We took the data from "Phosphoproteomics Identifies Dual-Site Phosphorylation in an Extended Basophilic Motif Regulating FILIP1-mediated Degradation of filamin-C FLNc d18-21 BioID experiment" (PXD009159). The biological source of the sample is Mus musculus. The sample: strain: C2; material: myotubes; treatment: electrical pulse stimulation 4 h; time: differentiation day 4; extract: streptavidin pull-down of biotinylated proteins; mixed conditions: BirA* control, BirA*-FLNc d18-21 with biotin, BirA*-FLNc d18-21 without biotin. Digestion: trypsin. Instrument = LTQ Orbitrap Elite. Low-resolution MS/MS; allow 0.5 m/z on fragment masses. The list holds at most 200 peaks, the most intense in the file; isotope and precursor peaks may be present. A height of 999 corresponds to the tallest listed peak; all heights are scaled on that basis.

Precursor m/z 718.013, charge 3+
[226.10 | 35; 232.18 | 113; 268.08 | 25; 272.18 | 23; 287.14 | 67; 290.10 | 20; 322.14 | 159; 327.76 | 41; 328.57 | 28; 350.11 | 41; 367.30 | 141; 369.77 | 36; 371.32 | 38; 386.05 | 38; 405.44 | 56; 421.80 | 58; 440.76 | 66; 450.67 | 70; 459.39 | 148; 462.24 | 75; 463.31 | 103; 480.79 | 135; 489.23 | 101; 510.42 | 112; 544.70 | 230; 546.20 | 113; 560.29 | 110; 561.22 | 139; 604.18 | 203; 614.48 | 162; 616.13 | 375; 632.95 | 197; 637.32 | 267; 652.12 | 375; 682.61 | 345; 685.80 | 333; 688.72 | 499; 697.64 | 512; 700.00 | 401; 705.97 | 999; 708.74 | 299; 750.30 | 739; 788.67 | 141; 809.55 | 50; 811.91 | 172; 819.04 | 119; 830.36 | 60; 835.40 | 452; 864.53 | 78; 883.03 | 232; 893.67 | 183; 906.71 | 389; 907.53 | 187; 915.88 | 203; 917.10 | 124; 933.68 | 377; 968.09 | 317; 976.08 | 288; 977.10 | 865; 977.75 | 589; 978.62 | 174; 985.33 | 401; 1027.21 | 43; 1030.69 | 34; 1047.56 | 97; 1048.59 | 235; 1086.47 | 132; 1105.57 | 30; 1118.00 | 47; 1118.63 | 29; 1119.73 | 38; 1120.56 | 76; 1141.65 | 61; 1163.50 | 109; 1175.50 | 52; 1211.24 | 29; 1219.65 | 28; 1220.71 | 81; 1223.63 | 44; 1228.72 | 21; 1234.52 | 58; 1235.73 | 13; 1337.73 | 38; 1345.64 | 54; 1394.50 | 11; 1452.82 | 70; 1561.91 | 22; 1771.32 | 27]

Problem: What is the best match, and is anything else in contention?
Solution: AQSTEK(+8)HQEQAATSSTHHR(+10)
Estimated confidence: almost certain, 99%

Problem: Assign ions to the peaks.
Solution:
y17++: 977.10
y13++: 750.30
y7: 835.40
y8: 906.71
y16++: 933.68
y17+++: 652.12
y17-H2O++: 968.09
y15++: 883.03
b17++: 915.88
y8 isotope: 907.53
y2: 322.14
y3: 459.39
y14+++: 546.20
y4: 560.29
y9++ or a5: 489.23
b9: 1047.56
b3: 287.14
y11: 1234.52
b10: 1175.50
y14-H2O++: 809.55
b4-NH3: 371.32
y10: 1105.57
b11-H2O: 1228.72

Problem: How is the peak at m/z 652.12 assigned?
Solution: The peak at m/z 652.12 comes from y17+++, that is, the last 17 residues (STEKHQEQAATSSTHHR), charge 3+.

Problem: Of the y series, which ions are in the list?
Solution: y2, y3, y4, y7, y8, y10, y11, y13, y14, y15, y16 and y17.

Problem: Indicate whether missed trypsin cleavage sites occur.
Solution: No missed cleavages.